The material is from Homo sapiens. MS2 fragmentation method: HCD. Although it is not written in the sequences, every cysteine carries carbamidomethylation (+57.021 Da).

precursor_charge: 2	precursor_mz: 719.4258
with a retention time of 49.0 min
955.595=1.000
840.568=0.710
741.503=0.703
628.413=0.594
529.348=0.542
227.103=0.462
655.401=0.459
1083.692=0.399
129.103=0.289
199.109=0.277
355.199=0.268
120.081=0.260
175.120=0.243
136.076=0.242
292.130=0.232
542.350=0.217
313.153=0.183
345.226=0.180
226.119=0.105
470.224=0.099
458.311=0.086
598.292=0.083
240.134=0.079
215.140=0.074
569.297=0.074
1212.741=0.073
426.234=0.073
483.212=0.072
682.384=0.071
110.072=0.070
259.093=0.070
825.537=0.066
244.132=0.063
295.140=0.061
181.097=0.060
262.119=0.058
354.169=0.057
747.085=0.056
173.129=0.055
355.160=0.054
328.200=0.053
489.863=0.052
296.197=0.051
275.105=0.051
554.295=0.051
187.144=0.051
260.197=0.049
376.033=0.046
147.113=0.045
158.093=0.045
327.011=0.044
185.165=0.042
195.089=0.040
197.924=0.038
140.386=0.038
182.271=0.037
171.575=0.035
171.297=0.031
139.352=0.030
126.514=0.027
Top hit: GAPEKDVLVAIGLR
Match probability: 99%
Modifications: none | Monoisotopic mass: 1436.8351 Da | Mass error: +1.3 ppm | Bonds covered: 11 of 13 | Taxon: Homo sapiens | Observed mass: 1436.837 Da | Order not fixed by the main ion series: G1-A2, G12-L13
Marked peaks: 955.595 -> y9, 840.568 -> y8, 741.503 -> y7, 628.413 -> y6, 529.348 -> y5, 227.103 -> int(PE), 655.401 -> y12(2+), 1083.692 -> y10, 199.109 -> int(PE-CO), 355.199 -> int(PEK), 175.120 -> y1, 542.350 -> y10(2+), 345.226 -> y3, 226.119 -> b3, 470.224 -> int(PEKD), 458.311 -> y4, 598.292 -> b6, 569.297 -> int(PEKDV), 1212.741 -> y11, 426.234 -> int(APEK), 682.384 -> int(PEKDVL), 244.132 -> int(KD), 355.160 -> b4, 328.200 -> y3-NH3, 158.093 -> y1-NH3